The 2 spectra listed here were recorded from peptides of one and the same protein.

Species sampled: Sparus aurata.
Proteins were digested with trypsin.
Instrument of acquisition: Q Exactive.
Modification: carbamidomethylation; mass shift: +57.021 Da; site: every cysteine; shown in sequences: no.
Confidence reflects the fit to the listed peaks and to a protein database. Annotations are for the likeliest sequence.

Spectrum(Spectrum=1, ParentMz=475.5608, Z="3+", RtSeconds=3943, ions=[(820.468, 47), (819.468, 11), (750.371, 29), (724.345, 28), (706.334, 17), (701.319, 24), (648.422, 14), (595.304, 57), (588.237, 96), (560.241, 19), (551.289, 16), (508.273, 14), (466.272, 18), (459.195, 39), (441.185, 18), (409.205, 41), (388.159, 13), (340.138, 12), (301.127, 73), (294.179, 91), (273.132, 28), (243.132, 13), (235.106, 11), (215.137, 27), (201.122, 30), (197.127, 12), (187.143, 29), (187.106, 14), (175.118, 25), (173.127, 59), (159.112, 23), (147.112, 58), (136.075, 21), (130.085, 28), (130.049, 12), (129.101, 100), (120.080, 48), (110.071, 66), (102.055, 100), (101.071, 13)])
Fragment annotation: imm. E = 102.055, imm. H = 110.071, imm. F = 120.080, y1-H2O = 129.101, y1-NH3 = 130.085, imm. Y = 136.075, y1 = 147.112, internal SV-CO = 159.112, internal SV = 187.106, internal EL-CO = 215.137, internal EL = 243.132, a2 = 273.132, y2 = 294.179, b2 = 301.127, b3 = 388.159, y3 = 409.205, b4-H2O = 441.185, b4 = 459.195, y4 = 508.273, a5 = 560.241, b5 = 588.237, y5 = 595.304, b6 = 701.319, y6-H2O = 706.334, y6 = 724.345
Sequence: HYSAELESVDFK
P(correct): 0.99
Not ruled out: none found

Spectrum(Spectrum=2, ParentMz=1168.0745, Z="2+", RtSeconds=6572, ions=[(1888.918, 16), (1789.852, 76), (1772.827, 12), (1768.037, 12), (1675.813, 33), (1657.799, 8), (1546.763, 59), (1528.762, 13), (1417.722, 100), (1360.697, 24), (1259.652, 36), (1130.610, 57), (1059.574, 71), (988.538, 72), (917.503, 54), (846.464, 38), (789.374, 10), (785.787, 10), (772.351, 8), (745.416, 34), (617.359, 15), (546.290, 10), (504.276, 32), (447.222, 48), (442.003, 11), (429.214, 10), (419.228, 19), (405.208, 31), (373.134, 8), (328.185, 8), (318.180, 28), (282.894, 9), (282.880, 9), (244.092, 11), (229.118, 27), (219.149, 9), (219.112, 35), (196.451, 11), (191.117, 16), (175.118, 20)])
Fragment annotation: y1 = 175.118, a2 = 191.117, b2 = 219.112, internal VE = 229.118, internal NE = 244.092, b3 = 318.180, internal VEV = 328.185, internal NEE = 373.134, y3 = 405.208, a4 = 419.228, b4-H2O = 429.214, b4 = 447.222, y4 = 504.276, b5 = 546.290, y5 = 617.359, y7 = 745.416, b7-NH3 = 772.351, b7 = 789.374, y8 = 846.464, y9 = 917.503, y10 = 988.538, y11 = 1059.574, y12 = 1130.610, y13 = 1259.652, y14 = 1360.697, y15 = 1417.722, y16-H2O = 1528.762, y16 = 1546.763, y17-H2O = 1657.799, y17 = 1675.813, y18-NH3 = 1772.827, y18 = 1789.852, y19 = 1888.918
Sequence: AFVEVNEEGTEAAAATGAIVTER
P(correct): 0.99
Not ruled out: none found

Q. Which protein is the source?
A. Serpin B6 (LOC115569722, A0A671Z2S3).

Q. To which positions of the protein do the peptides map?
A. HYSAELESVDFK (175-186), AFVEVNEEGTEAAAATGAIVTER (388-410).

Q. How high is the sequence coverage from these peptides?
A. 35 of its 446 residues (8%).